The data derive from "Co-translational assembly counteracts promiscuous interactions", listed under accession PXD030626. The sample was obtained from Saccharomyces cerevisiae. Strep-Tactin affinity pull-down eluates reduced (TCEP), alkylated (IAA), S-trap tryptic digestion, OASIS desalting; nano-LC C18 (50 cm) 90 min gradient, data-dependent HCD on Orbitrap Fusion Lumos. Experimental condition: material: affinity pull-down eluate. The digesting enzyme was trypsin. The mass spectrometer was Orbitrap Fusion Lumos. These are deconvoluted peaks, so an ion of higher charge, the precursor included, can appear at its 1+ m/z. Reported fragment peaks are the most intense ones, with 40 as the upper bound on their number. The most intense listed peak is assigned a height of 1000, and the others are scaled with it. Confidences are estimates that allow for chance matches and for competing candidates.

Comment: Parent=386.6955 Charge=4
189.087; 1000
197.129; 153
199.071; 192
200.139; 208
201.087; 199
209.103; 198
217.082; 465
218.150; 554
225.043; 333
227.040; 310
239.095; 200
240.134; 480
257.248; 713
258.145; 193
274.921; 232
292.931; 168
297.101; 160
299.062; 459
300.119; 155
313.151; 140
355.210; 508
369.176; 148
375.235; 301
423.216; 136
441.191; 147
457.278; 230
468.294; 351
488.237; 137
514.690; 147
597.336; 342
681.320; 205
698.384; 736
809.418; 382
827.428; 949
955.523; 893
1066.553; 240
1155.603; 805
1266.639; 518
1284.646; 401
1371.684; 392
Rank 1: ATSEAEKETELHAK (confidence 0.99)
Mods: none; Formula: C64H106N18O26; Calculated mass: 1542.7526 Da; Error: +0.2 ppm; Residues the ladder does not order: A1-T2, A5-E6, A13-K14
Assignments: 189.087 internal TS | 827.428 y7 | 955.523 y8 | 1155.603 y10 | 698.384 y6 | 218.150 y2 | 1266.639 y11-H2O | 355.210 y3 | 240.134 internal EK-H2O | 217.082 internal SE | 1284.646 y11 | 1371.684 y12 | 809.418 y7-H2O | 468.294 y4 | 597.336 y5 | 1066.553 y9-H2O | 200.139 y2-H2O | 201.087 internal EA | 209.103 internal HA | 258.145 internal EK | 199.071 internal SE-H2O | 488.237 internal EKET